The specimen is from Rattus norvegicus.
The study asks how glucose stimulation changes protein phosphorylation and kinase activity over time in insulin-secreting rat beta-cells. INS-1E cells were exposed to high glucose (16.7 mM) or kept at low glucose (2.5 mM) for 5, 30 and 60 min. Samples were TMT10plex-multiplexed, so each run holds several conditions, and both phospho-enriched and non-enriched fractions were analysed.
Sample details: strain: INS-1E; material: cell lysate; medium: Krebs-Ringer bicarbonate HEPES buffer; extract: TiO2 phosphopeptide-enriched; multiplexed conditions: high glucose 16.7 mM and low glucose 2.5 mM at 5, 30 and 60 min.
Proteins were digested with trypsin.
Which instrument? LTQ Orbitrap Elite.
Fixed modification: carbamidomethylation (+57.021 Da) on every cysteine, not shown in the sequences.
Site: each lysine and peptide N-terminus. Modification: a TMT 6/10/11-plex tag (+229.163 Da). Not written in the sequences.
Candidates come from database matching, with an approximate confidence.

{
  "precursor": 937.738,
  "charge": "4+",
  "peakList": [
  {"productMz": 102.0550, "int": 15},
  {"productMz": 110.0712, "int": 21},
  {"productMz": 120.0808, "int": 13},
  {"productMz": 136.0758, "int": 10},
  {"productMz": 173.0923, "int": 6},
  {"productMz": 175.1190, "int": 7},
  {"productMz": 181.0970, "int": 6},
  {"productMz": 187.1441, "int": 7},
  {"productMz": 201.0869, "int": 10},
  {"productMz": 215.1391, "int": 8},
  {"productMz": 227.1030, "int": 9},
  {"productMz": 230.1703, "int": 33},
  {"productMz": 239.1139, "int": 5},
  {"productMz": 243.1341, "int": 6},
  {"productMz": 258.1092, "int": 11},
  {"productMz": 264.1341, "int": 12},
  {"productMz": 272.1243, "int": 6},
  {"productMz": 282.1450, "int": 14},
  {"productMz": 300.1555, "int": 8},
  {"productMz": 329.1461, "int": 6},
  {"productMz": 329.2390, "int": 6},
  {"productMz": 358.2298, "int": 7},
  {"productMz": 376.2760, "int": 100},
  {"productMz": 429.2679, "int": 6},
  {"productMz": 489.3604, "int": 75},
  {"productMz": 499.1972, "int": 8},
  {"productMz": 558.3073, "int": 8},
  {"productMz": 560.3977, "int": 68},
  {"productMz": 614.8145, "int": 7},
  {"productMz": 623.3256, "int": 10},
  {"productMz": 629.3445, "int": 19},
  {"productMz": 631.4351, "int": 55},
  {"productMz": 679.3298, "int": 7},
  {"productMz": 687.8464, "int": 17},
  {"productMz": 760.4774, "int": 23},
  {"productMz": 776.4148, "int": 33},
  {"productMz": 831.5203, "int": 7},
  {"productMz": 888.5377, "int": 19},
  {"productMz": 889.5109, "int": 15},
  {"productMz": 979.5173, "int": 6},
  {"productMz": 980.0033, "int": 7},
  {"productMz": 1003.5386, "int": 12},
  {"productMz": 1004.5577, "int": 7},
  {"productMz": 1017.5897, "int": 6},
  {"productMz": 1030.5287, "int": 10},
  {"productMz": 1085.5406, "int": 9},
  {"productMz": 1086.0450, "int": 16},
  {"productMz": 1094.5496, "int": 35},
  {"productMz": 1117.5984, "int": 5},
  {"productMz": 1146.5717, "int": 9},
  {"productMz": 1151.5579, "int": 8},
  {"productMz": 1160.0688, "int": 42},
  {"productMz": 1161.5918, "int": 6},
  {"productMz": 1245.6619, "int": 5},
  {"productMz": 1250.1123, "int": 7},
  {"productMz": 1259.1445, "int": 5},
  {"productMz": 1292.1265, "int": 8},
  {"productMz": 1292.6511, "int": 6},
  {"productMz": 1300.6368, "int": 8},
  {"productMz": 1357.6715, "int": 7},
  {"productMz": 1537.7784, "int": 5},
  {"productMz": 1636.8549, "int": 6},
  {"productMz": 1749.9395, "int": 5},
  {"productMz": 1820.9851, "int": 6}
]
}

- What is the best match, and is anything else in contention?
  QAEAFLNNQEYVLAHTEMPTTLEGAEAAIK - 99%

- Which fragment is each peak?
  102.0550 [imm E]; 110.0712 [imm H]; 120.0808 [imm F]; 136.0758 [imm Y]; 173.0923 [internal AE-28]; 187.1441 [internal TL-28]; 201.0869 [internal AE]; 215.1391 [internal TL]; 230.1703 [intact tag]; 239.1139 [internal HT]; 243.1341 [internal LE]; 258.1092 [internal QE]; 272.1243 [internal AEA]; 282.1450 [internal PTT-18]; 300.1555 [internal PTT]; 329.1461 [internal GAEA]; 358.2298 [b1]; 376.2760 [y1]; 429.2679 [b2]; 489.3604 [y2]; 499.1972 [internal HTEM]; 558.3073 [b3]; 560.3977 [y3]; 629.3445 [b4]; 631.4351 [y4]; 760.4774 [y5]; 776.4148 [b5]; 831.5203 [y6]; 888.5377 [y7]; 889.5109 [b6]; 979.5173 [b15(2+)]; 1003.5386 [b7]; 1017.5897 [y8]; 1085.5406 [b17-18(2+)]; 1086.0450 [b17-17(2+)]; 1094.5496 [b17(2+)]; 1117.5984 [b8]; 1151.5579 [b18-17(2+)]; 1160.0688 [b18(2+)]; 1245.6619 [b9]; 1250.1123 [b20-18(2+)]; 1300.6368 [b21-18(2+)]; 1357.6715 [b10-17]

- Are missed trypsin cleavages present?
  The peptide contains none.

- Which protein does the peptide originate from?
  Spectrin beta chain (Sptbn1, A6JQC5), residues 1180 to 1209.

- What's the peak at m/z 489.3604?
  Peak m/z 489.3604 -> y2: the last 2 residues (IK), charge 1+.